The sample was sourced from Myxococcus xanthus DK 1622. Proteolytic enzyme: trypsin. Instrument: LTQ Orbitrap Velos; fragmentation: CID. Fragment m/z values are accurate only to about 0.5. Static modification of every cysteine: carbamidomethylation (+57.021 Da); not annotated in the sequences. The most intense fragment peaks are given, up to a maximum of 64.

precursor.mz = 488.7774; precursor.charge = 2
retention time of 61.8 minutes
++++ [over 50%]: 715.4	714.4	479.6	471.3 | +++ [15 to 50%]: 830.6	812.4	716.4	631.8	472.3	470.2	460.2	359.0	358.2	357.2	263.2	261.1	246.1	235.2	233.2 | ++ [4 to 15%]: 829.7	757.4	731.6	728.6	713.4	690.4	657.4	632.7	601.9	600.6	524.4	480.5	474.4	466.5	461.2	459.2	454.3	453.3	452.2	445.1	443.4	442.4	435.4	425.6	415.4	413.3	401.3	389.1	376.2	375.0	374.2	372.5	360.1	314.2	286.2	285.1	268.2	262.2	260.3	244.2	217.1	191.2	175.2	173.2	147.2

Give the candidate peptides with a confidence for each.
FDGGQLLVK
Confidence: firm, 99%

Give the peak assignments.
y1 (147.2), y2 (246.1), y5 (600.6), y6 (657.4), y7 (714.4), y7^2 (358.2), y8 (829.7), y8^2 (415.4), b2 (263.2), b7-H2O (713.4), a2 (235.2), b8-H2O or y8-NH3 (812.4), prec-H2O^2 (479.6)

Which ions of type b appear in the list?
b2.

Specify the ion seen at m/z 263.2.
mz=263.2; ion=b2; description=the first 2 residues (FD), charge 1+

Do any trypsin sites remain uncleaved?
None were missed.